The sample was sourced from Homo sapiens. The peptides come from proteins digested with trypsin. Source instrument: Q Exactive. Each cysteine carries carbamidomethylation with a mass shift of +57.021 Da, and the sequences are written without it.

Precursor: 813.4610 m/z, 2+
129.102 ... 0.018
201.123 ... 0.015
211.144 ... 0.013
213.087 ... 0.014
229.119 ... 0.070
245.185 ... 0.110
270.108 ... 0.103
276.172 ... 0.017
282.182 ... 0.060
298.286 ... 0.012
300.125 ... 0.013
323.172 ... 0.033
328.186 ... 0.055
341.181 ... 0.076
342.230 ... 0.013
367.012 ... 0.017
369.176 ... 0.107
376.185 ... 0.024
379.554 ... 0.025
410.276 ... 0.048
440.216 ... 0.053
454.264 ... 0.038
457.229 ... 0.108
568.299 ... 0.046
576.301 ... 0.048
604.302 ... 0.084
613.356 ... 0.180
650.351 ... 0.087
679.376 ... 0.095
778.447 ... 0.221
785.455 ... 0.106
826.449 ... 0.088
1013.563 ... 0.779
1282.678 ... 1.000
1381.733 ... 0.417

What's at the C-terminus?
L/I, leucine or isoleucine.

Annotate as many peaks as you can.
245.19 y2+
613.36 y6+
229.12 b2+
328.19 b3+
457.23 b4+
604.30 b5+
1013.56 b9+
1282.68 b12+
1381.73 b13+
201.12 a2+
576.30 a5+
211.14 int(PL)
213.09 int(PD)
270.11 int(PDG)
276.17 int(FK)
282.18 int(PLA)
369.18 int(PDGV)
376.19 int(VEF)
410.28 int(KPLA)

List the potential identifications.
1. LDVEFKPLAPDGVLL: 99%

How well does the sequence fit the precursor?
m/z calculated: 813.4611. Resulting error: -0.1 ppm.

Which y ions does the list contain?
y2 and y6.

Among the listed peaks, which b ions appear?
b2, b3, b4, b5, b9, b12 and b13.